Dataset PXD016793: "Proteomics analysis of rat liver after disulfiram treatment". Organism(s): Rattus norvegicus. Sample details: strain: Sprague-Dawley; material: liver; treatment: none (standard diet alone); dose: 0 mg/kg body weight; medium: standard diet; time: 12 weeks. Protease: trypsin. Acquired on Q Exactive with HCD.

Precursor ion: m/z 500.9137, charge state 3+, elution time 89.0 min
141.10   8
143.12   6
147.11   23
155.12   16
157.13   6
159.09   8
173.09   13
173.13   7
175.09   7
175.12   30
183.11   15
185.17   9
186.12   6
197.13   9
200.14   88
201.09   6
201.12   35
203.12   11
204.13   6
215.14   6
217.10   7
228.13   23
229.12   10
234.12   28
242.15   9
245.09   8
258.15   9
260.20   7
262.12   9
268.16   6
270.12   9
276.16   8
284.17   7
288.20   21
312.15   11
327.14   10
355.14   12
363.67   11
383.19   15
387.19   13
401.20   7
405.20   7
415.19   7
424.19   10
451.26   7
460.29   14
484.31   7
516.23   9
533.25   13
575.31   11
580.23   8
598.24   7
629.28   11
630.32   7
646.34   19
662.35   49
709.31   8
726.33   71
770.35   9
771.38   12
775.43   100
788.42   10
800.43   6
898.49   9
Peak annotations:
726.33	y6
234.12	a2
147.11	y1
363.67	y6(2+)
629.28	y5
262.12	b2
709.31	y6-NH3
245.09	b2-NH3
284.17	y2
Leading candidate: NFDLTAIPC[Carbamidomethyl]ANHK
Estimated confidence: high, 90%
Runners-up: none found
Modified residues: carbamidomethylation on C9
Formula: C65H101N19O20S
Error: +0.1 ppm
Bonds covered: 5 of 12
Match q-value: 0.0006
Protein: Acetyl-CoA carboxylase 1 (Acaca, P11497)
Protein positions: 1387-1399
Residues the ladder does not order: N1-F2, D3-I7, C9-N11
Further peaks fit a co-eluting peptide: NILSDVVSR [z=2] - y1 175.12, b2 228.13, y4 460.29, y5 575.31, y6 662.35, y7 775.43